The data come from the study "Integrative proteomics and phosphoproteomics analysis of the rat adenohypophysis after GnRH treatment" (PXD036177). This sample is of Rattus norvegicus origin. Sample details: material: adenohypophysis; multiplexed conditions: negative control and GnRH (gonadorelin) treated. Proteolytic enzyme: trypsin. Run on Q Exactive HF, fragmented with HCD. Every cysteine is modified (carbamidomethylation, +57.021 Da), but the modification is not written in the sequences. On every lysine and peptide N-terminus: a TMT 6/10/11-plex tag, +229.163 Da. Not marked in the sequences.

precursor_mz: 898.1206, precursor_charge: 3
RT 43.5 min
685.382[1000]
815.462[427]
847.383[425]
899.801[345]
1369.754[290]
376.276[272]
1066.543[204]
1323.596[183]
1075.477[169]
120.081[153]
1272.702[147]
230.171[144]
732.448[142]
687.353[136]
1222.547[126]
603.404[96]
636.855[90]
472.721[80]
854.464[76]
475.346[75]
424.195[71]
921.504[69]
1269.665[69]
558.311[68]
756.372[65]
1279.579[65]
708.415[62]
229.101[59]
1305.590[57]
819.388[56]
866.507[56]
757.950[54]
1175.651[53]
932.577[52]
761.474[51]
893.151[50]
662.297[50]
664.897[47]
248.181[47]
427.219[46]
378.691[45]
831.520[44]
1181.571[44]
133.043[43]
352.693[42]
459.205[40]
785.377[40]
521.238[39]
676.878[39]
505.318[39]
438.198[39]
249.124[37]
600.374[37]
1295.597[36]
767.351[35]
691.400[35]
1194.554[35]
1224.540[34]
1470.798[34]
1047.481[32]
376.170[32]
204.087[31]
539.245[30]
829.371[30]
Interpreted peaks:
685.382 y11++
847.383 b6
1369.754 y11
376.276 y1
1323.596 b10
1075.477 b8
120.081 imm F
1272.702 y10
230.171 whole tag
732.448 y4
687.353 b5
1222.547 b9
603.404 y3
636.855 y10++
475.346 y2
558.311 b4
229.101 PM internal
1305.590 b10-H2O
819.388 a6
1175.651 y9
831.520 y5
133.043 imm C(cam)
438.198 PPGGE internal
249.124 FT internal
1295.597 a10
1194.554 a9
1470.798 y12
1047.481 a8
376.170 PMF internal
539.245 PPGGET internal
829.371 b6-H2O
Rank 1: AAGEECPMFTPPGGETVEQVK
Confidence: 99%
Modified residues: only the fixed ones | Molecular formula: C111[13C]8H188N26[15N]2O38S2 | Calculated monoisotopic mass: 2691.3290 Da | Mass error: +4.1 ppm | Share of listed intensity explained: 62% | Backbone bonds with an ion: 13 of 20 | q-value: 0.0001